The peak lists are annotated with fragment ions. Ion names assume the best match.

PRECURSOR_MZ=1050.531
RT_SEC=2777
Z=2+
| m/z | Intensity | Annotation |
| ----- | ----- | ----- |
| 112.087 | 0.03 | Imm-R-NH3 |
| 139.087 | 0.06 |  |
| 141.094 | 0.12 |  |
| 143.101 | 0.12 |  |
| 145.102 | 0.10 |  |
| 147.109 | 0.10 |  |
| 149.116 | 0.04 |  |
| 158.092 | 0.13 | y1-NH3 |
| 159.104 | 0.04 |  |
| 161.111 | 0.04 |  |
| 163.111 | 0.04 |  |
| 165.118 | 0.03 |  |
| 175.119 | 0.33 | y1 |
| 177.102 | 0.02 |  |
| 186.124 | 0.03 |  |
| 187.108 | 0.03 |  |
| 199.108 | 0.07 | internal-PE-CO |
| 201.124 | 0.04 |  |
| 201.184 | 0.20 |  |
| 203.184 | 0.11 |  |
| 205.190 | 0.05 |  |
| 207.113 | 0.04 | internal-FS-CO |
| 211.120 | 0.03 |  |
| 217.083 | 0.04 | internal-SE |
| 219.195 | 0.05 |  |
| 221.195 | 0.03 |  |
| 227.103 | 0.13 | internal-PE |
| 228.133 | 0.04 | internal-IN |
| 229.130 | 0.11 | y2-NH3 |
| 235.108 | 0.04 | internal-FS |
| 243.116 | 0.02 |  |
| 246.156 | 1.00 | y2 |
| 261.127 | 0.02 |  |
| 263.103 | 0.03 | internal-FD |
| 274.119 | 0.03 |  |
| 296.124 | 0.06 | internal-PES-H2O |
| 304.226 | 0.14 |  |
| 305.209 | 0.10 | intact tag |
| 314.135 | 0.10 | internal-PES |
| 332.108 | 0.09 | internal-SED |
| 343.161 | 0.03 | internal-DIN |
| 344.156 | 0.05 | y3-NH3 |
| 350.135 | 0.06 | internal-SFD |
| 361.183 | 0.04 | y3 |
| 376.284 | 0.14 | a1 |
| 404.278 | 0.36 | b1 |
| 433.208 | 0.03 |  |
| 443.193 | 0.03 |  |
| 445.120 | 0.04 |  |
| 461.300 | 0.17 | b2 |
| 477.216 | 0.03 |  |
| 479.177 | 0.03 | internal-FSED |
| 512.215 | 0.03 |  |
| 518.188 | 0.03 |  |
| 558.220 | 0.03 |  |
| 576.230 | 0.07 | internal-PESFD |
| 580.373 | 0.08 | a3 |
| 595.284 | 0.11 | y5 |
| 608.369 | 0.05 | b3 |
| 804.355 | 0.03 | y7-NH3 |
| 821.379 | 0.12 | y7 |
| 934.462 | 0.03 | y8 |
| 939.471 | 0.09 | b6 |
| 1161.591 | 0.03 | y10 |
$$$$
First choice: [iTRAQ8plex]-VGFSEDINLPESFDAR
Match probability: 0.99
Chemical formula: C86[13C]7H142N23[15N]O31
Monoisotopic mass: 2099.0478 Da
Explained intensity: 70%
Bond coverage: 10 of 15
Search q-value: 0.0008
Observed mass: 2099.047 Da

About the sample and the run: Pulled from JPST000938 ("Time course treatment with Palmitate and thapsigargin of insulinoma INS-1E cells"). Material from Rattus rattus was analysed. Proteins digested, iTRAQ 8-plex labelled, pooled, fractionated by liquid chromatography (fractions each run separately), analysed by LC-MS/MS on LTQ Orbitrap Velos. The sample: material: INS-1E insulinoma cells; strain: INS-1E. Proteins were cut into peptides with trypsin. How were the spectra acquired? On LTQ Orbitrap Velos, using HCD.